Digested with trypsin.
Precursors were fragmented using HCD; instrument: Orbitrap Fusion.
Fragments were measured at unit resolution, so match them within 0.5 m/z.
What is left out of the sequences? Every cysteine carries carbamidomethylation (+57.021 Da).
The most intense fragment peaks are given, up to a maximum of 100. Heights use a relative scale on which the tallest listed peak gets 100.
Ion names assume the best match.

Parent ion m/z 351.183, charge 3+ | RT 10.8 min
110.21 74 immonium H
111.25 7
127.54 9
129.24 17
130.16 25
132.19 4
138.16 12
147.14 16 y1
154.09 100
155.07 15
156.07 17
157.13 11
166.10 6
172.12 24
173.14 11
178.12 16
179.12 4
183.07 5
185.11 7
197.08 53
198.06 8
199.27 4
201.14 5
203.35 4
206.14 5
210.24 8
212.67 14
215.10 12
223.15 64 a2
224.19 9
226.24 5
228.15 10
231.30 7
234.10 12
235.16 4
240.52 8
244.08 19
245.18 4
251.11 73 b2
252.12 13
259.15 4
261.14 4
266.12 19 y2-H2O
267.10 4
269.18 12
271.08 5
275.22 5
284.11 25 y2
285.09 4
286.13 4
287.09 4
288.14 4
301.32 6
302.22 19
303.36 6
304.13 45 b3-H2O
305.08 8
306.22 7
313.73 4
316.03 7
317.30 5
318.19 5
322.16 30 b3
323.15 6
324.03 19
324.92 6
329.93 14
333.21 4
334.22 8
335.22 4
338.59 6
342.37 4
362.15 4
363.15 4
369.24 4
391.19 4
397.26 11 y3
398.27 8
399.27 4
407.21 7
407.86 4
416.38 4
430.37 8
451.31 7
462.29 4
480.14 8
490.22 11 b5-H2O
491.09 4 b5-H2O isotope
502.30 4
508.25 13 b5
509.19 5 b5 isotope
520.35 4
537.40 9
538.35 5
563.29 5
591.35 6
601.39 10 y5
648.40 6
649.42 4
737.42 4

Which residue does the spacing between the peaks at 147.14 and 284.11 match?
Gap of 136.97 observed, consistent with residue mass 137.06 for histidine (H).

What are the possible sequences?
HIAEGM(+15.99)LHK (confidence 0.98)

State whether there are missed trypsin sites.
Zero.

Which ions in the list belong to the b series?
b2, b3 and b5.